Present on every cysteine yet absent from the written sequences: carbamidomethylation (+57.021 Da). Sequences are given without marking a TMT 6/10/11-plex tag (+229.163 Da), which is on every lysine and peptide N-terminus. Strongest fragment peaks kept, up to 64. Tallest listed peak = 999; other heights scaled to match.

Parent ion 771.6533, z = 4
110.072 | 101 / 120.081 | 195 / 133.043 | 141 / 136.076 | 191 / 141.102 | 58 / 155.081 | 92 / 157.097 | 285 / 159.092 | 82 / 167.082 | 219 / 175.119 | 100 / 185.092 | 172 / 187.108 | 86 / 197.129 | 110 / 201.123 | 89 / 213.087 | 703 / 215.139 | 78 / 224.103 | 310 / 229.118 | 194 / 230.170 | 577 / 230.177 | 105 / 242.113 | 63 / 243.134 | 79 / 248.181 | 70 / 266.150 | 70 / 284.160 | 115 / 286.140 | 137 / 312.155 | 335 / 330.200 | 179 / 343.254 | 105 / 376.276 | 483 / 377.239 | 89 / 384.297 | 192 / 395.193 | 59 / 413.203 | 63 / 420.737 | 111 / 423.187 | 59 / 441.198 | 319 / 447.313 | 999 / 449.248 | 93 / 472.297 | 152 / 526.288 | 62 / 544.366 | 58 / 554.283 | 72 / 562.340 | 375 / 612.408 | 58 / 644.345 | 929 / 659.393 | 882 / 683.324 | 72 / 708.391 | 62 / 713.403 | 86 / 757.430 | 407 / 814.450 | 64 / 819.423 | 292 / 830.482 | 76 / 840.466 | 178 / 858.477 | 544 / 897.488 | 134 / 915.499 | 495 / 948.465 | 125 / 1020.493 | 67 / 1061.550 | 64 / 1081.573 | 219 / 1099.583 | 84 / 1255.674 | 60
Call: LEGDLTGPSVGVEVPDVELECPDAK
Probability: 0.99
Modified residues: only the fixed ones | Molecular formula: C128[13C]8H221N29[15N]2O47S | Theoretical neutral mass: 3082.5786 Da | Error: +1.8 ppm | Explained intensity: 85% | Backbone bonds with an ion: 15 of 24 | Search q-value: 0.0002 | Source protein: Neuroblast differentiation-associated protein AHNAK (AHNAK, Q09666) | Organism: Homo sapiens | Order not fixed by the main ion series: G3-D4, P8-S9, V10-G11, V12-E18
Peak identities: 447.313 y2, 644.345 b4, 659.393 y4, 213.087 internal PD, 230.170 whole tag, 858.477 b6, 915.499 b7, 376.276 y1, 757.430 b5, 562.340 y3, 312.155 internal VPD, 441.198 internal EVPD, 224.103 internal GPS-18, 819.423 y5, 157.097 internal VG, 167.082 internal PS-18, 1081.573 b9-18, 229.118 internal DL, 330.200 y4^2, 840.466 b6-18, 185.092 internal PS, 472.297 b2, 133.043 imm(C(cam)), 286.140 internal GDL, 897.488 b7-18, 948.465 y6, 284.160 internal PSV, 197.129 internal VP, 343.254 b1, 155.081 internal GP, 201.123 internal DL-28, 187.108 internal SV, 1099.583 b9, 243.134 internal EL, 215.139 internal LT, 830.482 a6, 683.324 internal PDVELE, 554.283 internal PDVEL, 266.150 internal PSV-18, 1061.550 y7, 242.113 internal GPS, 1255.674 b11

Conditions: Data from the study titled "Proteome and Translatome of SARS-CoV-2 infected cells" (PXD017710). The sample derives from Homo sapiens. Sample details: run type: fraction series; material: cells; fraction: 4. Enzyme: trypsin. The measurements used Q Exactive HF as the mass spectrometer and HCD for fragmentation.